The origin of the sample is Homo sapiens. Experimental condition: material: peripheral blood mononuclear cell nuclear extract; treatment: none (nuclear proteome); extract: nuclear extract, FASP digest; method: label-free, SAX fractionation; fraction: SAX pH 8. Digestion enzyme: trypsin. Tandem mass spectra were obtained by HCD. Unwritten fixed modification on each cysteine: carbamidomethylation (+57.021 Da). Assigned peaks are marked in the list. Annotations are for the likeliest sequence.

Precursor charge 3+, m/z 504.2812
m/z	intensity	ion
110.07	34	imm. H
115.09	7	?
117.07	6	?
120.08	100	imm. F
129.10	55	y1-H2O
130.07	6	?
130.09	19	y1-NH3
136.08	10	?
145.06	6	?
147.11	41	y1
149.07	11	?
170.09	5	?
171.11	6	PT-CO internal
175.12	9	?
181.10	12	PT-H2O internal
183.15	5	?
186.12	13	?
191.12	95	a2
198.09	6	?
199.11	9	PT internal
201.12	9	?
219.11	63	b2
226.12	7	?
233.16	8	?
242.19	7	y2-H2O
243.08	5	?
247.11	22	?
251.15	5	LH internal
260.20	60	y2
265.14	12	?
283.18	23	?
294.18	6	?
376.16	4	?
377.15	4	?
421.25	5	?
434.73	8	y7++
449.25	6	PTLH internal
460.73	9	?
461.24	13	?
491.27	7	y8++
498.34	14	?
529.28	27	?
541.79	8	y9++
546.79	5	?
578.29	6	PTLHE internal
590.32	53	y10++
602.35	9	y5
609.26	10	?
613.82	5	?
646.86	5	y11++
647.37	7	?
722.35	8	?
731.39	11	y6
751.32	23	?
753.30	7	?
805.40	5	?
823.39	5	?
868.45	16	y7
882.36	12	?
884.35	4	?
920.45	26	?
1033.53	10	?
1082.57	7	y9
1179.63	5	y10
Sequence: AFIPTLHENLDIK
Conf.: 0.99
Modifications: none | Theoretical neutral mass: 1509.8191 Da | Precursor mass error: +1.7 ppm | Cleavages seen: 9 of 12 | Protein: RIPOR family member 3 (RIPOR3, Q96MK2) | Species: Homo sapiens | Neutral mass: 1509.822 Da